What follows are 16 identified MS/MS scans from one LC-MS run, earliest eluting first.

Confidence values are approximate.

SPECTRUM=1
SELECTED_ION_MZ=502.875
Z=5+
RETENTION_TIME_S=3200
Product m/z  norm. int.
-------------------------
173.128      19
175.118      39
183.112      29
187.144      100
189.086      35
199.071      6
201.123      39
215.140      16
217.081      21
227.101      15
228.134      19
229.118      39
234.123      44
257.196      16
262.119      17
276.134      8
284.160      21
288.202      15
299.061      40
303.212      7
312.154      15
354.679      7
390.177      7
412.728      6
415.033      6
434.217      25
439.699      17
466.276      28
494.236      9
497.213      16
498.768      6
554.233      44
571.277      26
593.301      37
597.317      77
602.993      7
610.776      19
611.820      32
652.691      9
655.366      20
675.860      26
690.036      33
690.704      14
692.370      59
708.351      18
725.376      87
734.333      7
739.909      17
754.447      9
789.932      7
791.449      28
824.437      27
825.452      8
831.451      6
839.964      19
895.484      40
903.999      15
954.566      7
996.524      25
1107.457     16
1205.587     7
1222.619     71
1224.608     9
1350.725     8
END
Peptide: IDTINFQTVKKPETAVQMYKR
Confidence: 99%
Also possible: none
Formula: C112H184N30O33S
Calculated monoisotopic mass: 2509.3363 Da
Share of listed intensity explained: 66%
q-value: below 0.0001
Residues whose order the peaks leave open: I1-D2, T3-I4, N5-F6, T8-V9, P12-E13
Fragment ions: 187.144 = int. TI-CO; 725.376 = y5; 597.317 = y4; 1222.619 = y10; 234.123 = int. NF-CO; 895.484 = y7; 201.123 = a2; 229.118 = b2; 175.118 = y1; 189.086 = int. DT-CO; 690.036 = y17 3+; 611.820 = y10 2+; 466.276 = y3; 824.437 = y6; 675.860 = y11 2+; 996.524 = y8; 217.081 = int. DT; 839.964 = y14 2+; 228.134 = int. IN; 708.351 = y5-NH3; 739.909 = y12 2+; 262.119 = int. NF; 215.140 = int. TI; 257.196 = int. KK; 903.999 = y15 2+; 312.154 = b3-H2O; 227.101 = int. PE; 276.134 = int. FQ; 1350.725 = y11; 390.177 = int. NFQ; 602.993 = y15 3+; 303.212 = y2; 1205.587 = y10-NH3; 354.679 = y5-NH3 2+; 199.071 = int. DT-H2O; 498.768 = y8 2+; 412.728 = y6 2+; 831.451 = y14-NH3 2+

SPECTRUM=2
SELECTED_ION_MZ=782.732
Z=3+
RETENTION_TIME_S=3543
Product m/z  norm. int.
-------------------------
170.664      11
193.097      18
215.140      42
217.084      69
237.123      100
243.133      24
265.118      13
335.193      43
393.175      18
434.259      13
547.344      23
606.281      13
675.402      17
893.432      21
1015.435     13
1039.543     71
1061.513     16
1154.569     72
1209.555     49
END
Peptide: TYQLKGEGTTIDGGSYQLVTSK
Confidence: 90%
Also possible: none
Formula: C102H164N26O37
Calculated monoisotopic mass: 2345.1751 Da
Share of listed intensity explained: 66%
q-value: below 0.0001
Residues whose order the peaks leave open: T1-Y2, L4-I11, G13-Y16, T20-K22
Fragment ions: 237.123 = a2; 1154.569 = y11; 1039.543 = y10; 335.193 = y3; 215.140 = int. TI; 547.344 = y5; 393.175 = b3; 675.402 = y6; 1061.513 = b10-H2O; 434.259 = y4; 265.118 = b2

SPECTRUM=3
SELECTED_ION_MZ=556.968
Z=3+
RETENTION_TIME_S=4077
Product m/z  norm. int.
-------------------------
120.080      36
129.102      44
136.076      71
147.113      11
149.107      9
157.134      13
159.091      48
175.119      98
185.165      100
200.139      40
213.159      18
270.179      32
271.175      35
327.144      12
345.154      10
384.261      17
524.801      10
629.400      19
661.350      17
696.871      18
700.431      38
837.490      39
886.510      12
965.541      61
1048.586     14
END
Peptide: VIASWM(ox)GAHAVELLR
Confidence: 90%
Also possible: none
Formula: C75H121N21O20S
Calculated monoisotopic mass: 1667.8817 Da
Share of listed intensity explained: 62%
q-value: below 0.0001
Residues whose order the peaks leave open: V1-I2, A3-M6, G7-A8, V11-L14
Fragment ions: 185.165 = a2; 175.119 = y1; 965.541 = y9; 159.091 = immonium W; 837.490 = y7; 700.431 = y6; 271.175 = y2-NH3; 629.400 = y5; 213.159 = b2; 384.261 = y3-NH3; 1048.586 = y10-CH4SO; 327.144 = int. ASW-H2O; 345.154 = int. ASW

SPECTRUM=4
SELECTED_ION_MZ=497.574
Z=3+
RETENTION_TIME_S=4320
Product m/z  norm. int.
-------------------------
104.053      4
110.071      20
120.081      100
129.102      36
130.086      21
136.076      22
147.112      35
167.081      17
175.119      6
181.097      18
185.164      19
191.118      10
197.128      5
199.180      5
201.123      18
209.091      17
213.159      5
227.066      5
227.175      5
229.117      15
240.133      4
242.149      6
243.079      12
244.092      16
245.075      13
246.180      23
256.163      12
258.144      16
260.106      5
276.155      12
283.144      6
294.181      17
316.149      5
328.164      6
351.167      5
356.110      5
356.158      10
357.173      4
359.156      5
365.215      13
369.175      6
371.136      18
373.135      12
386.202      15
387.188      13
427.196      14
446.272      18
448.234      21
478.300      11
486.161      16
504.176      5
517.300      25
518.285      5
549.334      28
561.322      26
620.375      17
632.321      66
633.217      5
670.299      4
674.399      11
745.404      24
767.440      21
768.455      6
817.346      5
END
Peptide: EMQDELLDLQEK
Confidence: 99%
Also possible: none
Formula: C62H103N15O25S
Calculated monoisotopic mass: 1489.6970 Da
Share of listed intensity explained: 35%
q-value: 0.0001
Residues whose order the peaks leave open: E1-D4, L9-Q10
Fragment ions: 632.321 = y5; 129.102 = y1-H2O; 147.112 = y1; 517.300 = y4; 745.404 = y6; 130.086 = y1-NH3; 371.136 = b3-H2O; 258.144 = y2-H2O; 486.161 = b4-H2O; 386.202 = y3-H2O; 387.188 = y3-NH3; 373.135 = int. QDE; 243.079 = b2-H2O; 276.155 = y2; 504.176 = b4; 633.217 = b5; 104.053 = immonium M; 357.173 = int. DLQ

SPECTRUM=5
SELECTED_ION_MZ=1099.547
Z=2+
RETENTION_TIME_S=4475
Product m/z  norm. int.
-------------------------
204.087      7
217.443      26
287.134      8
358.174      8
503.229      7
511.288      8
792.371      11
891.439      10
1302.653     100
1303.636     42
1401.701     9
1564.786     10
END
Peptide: ISQAAYYVPSQVVTNDDLSK
Confidence: 90%
Also possible: none
Formula: C97H152N24O34
Calculated monoisotopic mass: 2197.0903 Da
Share of listed intensity explained: 67%
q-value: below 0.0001
Residues whose order the peaks leave open: I1-Y6, P9-V12, T14-K20
Fragment ions: 1302.653 = y12; 792.371 = y7; 891.439 = y8; 1564.786 = y14; 1401.701 = y13; 511.288 = int. PSQVV; 287.134 = int. SQA; 358.174 = int. SQAA

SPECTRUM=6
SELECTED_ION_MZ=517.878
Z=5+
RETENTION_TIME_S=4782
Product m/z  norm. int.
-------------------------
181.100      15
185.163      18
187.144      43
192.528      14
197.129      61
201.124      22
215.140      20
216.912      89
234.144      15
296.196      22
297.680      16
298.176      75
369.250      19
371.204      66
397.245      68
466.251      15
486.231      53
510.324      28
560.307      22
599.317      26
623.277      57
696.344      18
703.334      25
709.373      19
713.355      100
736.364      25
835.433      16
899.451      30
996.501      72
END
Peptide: TPVVLSGTVDLEHQLPSVNIDHSK
Confidence: 90%
Also possible: none
Formula: C113H185N31O38
Calculated monoisotopic mass: 2584.3497 Da
Share of listed intensity explained: 64%
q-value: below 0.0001
Residues whose order the peaks leave open: T1-V3, S6-L15, S17-V18, S23-K24
Fragment ions: 713.355 = y6; 298.176 = b3; 996.501 = y9; 397.245 = b4; 371.204 = y3; 197.129 = int. PV; 486.231 = y4; 899.451 = y8; 510.324 = b5; 599.317 = y5; 201.124 = int. LS; 296.196 = int. PVV; 369.250 = a4; 835.433 = b16-NH3 2+; 181.100 = b2-H2O; 234.144 = y2

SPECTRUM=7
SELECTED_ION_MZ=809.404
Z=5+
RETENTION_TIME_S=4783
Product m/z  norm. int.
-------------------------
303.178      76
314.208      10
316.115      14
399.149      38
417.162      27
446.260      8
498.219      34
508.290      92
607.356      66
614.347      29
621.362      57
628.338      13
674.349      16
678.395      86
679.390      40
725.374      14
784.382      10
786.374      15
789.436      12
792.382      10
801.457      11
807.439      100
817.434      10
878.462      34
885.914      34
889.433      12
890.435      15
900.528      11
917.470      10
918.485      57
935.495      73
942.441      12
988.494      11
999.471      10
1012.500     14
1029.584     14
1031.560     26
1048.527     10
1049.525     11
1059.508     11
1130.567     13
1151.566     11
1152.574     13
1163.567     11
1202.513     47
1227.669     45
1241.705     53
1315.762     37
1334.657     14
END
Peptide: DAETVTADGKHFELAANIGTPKDVEGVNNNGAEAVGLYR
Confidence: 90%
Also possible: none
Formula: C173H272N50O62
Calculated monoisotopic mass: 4041.9668 Da
Share of listed intensity explained: 48%
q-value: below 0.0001
Residues whose order the peaks leave open: D1-E3, V5-N17, I18-N28, G36-R39
Fragment ions: 807.439 = y7; 508.290 = y4; 678.395 = y6; 935.495 = y9; 607.356 = y5; 399.149 = b4-H2O; 878.462 = y8; 498.219 = b5-H2O; 885.914 = b17 2+; 417.162 = b4; 316.115 = b3; 1012.500 = b20-H2O 2+; 789.436 = y7-H2O; 1049.525 = y10; 1163.567 = y11; 917.470 = y9-H2O; 784.382 = b15-H2O 2+

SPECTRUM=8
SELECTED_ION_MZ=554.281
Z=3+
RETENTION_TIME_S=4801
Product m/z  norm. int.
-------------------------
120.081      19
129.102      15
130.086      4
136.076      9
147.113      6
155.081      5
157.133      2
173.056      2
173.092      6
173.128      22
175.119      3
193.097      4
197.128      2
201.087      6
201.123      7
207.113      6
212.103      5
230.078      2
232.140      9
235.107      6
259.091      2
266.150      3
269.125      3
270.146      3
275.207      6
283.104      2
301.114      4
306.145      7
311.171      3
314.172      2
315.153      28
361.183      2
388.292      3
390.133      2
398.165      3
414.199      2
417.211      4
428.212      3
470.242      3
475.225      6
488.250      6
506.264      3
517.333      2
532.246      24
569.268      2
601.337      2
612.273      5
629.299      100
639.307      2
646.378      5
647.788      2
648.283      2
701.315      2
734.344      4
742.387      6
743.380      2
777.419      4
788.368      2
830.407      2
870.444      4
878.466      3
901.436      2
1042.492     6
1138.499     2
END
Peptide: SLSFAIGDGALPGNEGR
Confidence: 99%
Also possible: none
Formula: C71H113N21O25
Calculated monoisotopic mass: 1659.8216 Da
Share of listed intensity explained: 71%
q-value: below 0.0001
Residues whose order the peaks leave open: S1-L2, S3-A5, G7-D8, G9-A10
Fragment ions: 629.299 = y6; 315.153 = y6 2+; 532.246 = y5; 173.128 = a2; 120.081 = immonium F; 232.140 = y2; 201.123 = b2; 306.145 = y6-H2O 2+; 235.107 = int. SF; 207.113 = int. SF-CO; 1042.492 = y11; 488.250 = b5-H2O; 475.225 = y4; 742.387 = y7; 612.273 = y6-NH3; 155.081 = int. PG; 870.444 = y9; 301.114 = int. GNE; 417.211 = b4-H2O; 506.264 = b5; 175.119 = y1; 398.165 = int. PGNE; 269.125 = int. PGN; 270.146 = b3-H2O; 901.436 = b10-H2O; 173.056 = int. GD; 830.407 = b9-H2O; 230.078 = int. GDG; 283.104 = int. GNE-H2O; 361.183 = y3; 601.337 = b6-H2O

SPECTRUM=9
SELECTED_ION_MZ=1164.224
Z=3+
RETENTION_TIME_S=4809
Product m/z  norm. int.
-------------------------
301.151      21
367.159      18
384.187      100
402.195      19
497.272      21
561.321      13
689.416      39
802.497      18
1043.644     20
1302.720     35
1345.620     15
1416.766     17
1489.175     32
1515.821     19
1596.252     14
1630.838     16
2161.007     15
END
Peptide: SNVTISAEDDGIQAEDNTDVNSGDIQIKDSIVK
Confidence: 90%
Also possible: none
Formula: C143H236N40O61
Calculated monoisotopic mass: 3489.6595 Da
Share of listed intensity explained: 78%
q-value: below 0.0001
Residues whose order the peaks leave open: S1-V3, I5-T18, S22-D24, I25-Q26, D29-K33
Fragment ions: 384.187 = b4-H2O; 689.416 = y6; 1302.720 = y12; 301.151 = b3; 497.272 = b5-H2O; 1043.644 = y9; 402.195 = b4; 1515.821 = y14; 802.497 = y7; 1416.766 = y13; 1630.838 = y15; 561.321 = y5

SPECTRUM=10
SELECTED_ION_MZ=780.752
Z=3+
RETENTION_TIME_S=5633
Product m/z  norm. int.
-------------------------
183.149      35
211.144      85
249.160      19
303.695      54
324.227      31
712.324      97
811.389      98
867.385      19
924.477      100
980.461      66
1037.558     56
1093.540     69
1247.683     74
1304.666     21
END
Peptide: FKQSSDSSLIPLIIVGNYSSGK
Confidence: 90%
Also possible: none
Formula: C105H170N26O34
Calculated monoisotopic mass: 2339.2373 Da
Share of listed intensity explained: 89%
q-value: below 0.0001
Residues whose order the peaks leave open: F1-S8, P11-L12, G16-K22
Fragment ions: 924.477 = y9; 811.389 = y8; 712.324 = y7; 211.144 = int. IP; 1247.683 = y12; 1093.540 = b10; 980.461 = b9; 1037.558 = y10; 183.149 = int. IP-CO; 324.227 = int. LIP; 867.385 = b8

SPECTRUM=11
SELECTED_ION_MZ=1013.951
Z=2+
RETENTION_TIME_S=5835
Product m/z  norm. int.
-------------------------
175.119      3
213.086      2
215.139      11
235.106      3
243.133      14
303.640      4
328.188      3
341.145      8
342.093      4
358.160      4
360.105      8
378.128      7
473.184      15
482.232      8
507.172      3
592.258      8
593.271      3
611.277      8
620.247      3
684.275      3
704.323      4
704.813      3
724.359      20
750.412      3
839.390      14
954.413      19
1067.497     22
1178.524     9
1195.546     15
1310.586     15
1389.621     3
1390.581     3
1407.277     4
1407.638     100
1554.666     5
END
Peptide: LEDDFPDQLDDLESGYR
Confidence: 99%
Also possible: none
Formula: C87H127N21O35
Calculated monoisotopic mass: 2025.8803 Da
Share of listed intensity explained: 92%
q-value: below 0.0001
Residues whose order the peaks leave open: L1-E2, S14-Y16
Fragment ions: 1407.638 = y12; 1067.497 = y9; 724.359 = y6; 954.413 = y8; 1195.546 = y10; 473.184 = b4; 1310.586 = y11; 839.390 = y7; 243.133 = b2; 215.139 = a2; 1178.524 = y10-NH3; 611.277 = y5; 482.232 = y4; 360.105 = int. EDD; 341.145 = int. PDQ; 592.258 = a5; 378.128 = int. DDF; 342.093 = int. EDD-H2O; 704.323 = y12 2+; 358.160 = b3; 620.247 = b5; 1389.621 = y12-H2O; 175.119 = y1; 507.172 = int. EDDF; 593.271 = y5-H2O; 213.086 = int. PD

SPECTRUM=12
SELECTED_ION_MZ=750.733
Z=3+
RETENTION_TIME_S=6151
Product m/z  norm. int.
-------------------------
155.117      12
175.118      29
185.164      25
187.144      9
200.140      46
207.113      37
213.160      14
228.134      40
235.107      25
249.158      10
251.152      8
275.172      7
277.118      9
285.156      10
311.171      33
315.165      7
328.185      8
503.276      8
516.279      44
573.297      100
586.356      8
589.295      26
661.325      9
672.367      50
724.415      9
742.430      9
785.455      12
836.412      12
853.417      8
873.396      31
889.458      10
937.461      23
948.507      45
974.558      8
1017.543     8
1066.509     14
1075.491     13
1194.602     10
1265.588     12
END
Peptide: NITISVNQGEFVYLVGPSGAGK
Confidence: 90%
Also possible: none
Formula: C101H160N26O32
Calculated monoisotopic mass: 2249.1692 Da
Share of listed intensity explained: 54%
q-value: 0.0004
Residues whose order the peaks leave open: N1-I2, T3-V12, P17-G19, A20-K22
Fragment ions: 573.297 = y7; 672.367 = y8; 200.140 = a2; 948.507 = y10; 516.279 = y6; 228.134 = b2; 311.171 = b3-H2O; 185.164 = int. LV-CO; 213.160 = int. LV; 785.455 = y9; 277.118 = int. EF; 315.165 = y4-NH3; 275.172 = y3

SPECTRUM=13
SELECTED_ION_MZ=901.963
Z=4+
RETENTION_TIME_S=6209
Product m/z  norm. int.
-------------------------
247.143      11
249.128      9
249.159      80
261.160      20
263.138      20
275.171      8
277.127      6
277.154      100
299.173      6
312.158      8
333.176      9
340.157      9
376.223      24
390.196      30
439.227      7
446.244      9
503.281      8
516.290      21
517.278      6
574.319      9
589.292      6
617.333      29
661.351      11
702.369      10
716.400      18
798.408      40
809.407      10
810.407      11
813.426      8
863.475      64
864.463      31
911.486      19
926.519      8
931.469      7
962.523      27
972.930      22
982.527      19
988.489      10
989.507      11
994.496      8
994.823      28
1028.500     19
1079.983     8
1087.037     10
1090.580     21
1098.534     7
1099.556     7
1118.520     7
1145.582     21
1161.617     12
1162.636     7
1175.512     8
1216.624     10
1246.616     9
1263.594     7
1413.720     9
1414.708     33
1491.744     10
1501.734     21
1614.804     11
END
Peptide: IYVFTPNGAVQELPKDSGPIDFAYAIHTQVGEK
Confidence: 90%
Also possible: none
Formula: C166H250N40O50
Calculated monoisotopic mass: 3603.8249 Da
Share of listed intensity explained: 37%
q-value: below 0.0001
Residues whose order the peaks leave open: I1-Y2, F4-T5, P6-L13, P14-F22, T28-V30, G31-K33
Fragment ions: 277.154 = b2; 249.159 = a2; 798.408 = y7; 994.823 = y28 3+ 13C; 376.223 = b3; 1145.582 = y10; 911.486 = y8; 982.527 = y9; 661.351 = y6; 1087.037 = y20 2+; 1216.624 = y11; 333.176 = y3; 994.496 = y28 3+; 439.227 = int. PNGAV
Likely also present: KAEIEEILSANSQEAQVFVTGNIGR (3+, m/z 901.80): 516.290 = y5; 617.333 = y6; 716.400 = y7; 813.426 = b7; 863.475 = y8; 926.519 = b8; 1413.720 = b13

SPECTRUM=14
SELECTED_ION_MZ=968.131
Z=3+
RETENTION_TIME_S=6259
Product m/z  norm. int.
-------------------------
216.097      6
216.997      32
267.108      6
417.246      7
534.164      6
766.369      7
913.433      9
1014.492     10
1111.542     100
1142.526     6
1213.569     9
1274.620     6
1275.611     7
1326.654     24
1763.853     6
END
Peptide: EGEVELERAEAINTSYPTFFSDLER
Confidence: 90%
Also possible: none
Formula: C127H192N32O46
Calculated monoisotopic mass: 2901.3668 Da
Share of listed intensity explained: 76%
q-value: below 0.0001
Residues whose order the peaks leave open: E1-E10, N13-S15, F20-D22, L23-R25
Fragment ions: 1111.542 = y9; 1326.654 = b12; 1014.492 = y8; 1213.569 = b11; 913.433 = y7; 766.369 = y6; 417.246 = y3; 1142.526 = b10; 216.097 = int. NT; 1274.620 = y10

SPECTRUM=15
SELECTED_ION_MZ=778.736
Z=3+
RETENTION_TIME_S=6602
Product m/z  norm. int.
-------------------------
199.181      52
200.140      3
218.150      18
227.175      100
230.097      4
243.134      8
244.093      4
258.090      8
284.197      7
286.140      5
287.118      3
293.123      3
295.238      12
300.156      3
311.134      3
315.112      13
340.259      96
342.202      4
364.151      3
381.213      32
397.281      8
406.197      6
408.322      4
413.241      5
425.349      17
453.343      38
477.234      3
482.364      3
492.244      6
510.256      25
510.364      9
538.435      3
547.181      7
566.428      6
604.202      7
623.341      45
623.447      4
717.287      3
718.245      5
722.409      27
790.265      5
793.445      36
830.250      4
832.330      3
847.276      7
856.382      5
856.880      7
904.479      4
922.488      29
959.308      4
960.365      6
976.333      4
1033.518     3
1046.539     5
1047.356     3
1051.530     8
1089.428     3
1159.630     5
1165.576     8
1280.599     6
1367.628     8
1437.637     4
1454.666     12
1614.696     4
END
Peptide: LLLIIGPC(cam)SSDNEEAVLEYAK
Confidence: 99%
Also possible: none
Formula: C103H168N24O35S
Calculated monoisotopic mass: 2333.1825 Da
Share of listed intensity explained: 87%
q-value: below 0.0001
Residues whose order the peaks leave open: A20-K21
Fragment ions: 227.175 = b2; 340.259 = b3; 199.181 = a2; 623.341 = y5; 453.343 = b4; 793.445 = y7; 381.213 = y3; 922.488 = y8; 722.409 = y6; 510.256 = y4; 218.150 = y2; 425.349 = a4; 315.112 = int. GPC(cam); 1454.666 = y13; 397.281 = int. LIIG; 243.134 = int. LE; 1367.628 = y12; 258.090 = int. PC(cam); 1165.576 = y10; 1051.530 = y9; 856.880 = y15 2+ 13C; 547.181 = int. PC(cam)SSD; 284.197 = int. IIG; 492.244 = y4-H2O; 566.428 = b5; 1280.599 = y11; 406.197 = int. LEY; 856.382 = y15 2+; 413.241 = int. EAVL; 904.479 = y8-H2O; 230.097 = int. PC(cam)-CO; 342.202 = int. VLE; 1614.696 = y14; 1437.637 = y13-NH3; 623.447 = b6; 244.093 = int. NE; 477.234 = int. LEYA; 200.140 = y2-H2O; 538.435 = a5; 364.151 = int. EYA; 300.156 = int. EAV; 1033.518 = y9-H2O

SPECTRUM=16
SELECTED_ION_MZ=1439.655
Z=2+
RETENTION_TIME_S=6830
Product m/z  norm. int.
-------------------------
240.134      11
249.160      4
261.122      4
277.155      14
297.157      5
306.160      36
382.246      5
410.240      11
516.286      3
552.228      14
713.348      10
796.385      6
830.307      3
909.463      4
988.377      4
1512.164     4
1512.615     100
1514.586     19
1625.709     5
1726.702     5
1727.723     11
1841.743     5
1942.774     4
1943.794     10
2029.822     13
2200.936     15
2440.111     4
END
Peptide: IYYPAAGLSTDTIPYYTSAYDMDMR
Confidence: 90%
Also possible: none
Formula: C130H188N28O42S2
Calculated monoisotopic mass: 2877.2877 Da
Share of listed intensity explained: 71%
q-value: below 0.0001
Residues whose order the peaks leave open: I1-Y2, Y3-L8, S9-T10, D11-T12, P14-T17, S18-A19, Y20-D21, M22-D23, M24-R25
Fragment ions: 1512.615 = y12; 306.160 = y2; 552.228 = y4; 277.155 = b2; 2029.822 = y17; 240.134 = int. PAA; 410.240 = int. PAAGL; 297.157 = int. PAAG; 1625.709 = y13; 1841.743 = y15; 249.160 = a2; 988.377 = y8; 2440.111 = b22-H2O; 261.122 = int. YP; 830.307 = y6

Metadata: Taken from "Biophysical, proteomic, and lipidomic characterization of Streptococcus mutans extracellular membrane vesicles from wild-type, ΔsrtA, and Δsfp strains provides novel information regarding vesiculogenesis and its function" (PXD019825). Taxon: Streptococcus mutans serotype C. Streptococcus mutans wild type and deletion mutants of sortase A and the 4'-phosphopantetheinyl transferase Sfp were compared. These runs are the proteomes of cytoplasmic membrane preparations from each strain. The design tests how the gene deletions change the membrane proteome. The sample: material: cytoplasmic membrane; medium: Terleckyj defined medium; genotype: srtA deletion. Protein cleavage by trypsin. Data were collected on Q Exactive HF.